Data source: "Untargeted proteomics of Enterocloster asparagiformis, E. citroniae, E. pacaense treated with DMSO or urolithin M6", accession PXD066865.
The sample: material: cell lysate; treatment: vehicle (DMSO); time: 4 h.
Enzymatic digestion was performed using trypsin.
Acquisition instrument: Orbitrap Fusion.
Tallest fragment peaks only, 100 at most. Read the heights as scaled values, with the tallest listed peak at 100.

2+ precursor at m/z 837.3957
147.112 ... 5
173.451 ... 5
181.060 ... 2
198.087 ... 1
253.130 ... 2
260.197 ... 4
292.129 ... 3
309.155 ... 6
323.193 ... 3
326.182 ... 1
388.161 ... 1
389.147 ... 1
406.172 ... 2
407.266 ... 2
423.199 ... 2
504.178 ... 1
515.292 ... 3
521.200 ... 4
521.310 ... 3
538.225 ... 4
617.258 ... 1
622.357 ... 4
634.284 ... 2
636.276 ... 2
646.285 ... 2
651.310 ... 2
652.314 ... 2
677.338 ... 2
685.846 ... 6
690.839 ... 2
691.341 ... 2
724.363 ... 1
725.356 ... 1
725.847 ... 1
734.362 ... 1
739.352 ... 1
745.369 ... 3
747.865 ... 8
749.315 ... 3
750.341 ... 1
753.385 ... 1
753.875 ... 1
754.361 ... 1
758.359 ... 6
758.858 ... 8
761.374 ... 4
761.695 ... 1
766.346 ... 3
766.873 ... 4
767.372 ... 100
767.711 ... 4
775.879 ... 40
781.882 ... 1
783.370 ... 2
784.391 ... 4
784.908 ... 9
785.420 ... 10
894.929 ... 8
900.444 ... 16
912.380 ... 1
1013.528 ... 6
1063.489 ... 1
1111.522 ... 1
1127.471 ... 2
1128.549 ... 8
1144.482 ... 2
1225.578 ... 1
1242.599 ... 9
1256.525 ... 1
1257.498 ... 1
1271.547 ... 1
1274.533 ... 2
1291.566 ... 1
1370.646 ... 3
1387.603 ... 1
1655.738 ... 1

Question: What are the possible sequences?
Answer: (+42.01)-M(+15.99)NKNDIDYTNFIK, 0.99

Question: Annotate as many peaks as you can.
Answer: 900.44 y7, 785.42 y6, 1242.60 y10, 1128.55 y9, 1013.53 y8, 685.85 y11^2+, 147.11 y1, 622.36 y5, 260.20 y2, 521.31 y4, 407.27 y3, 677.34 y11-NH3^2+, 1225.58 y10-NH3, 734.36 y12-NH3^2+, 1111.52 y9-NH3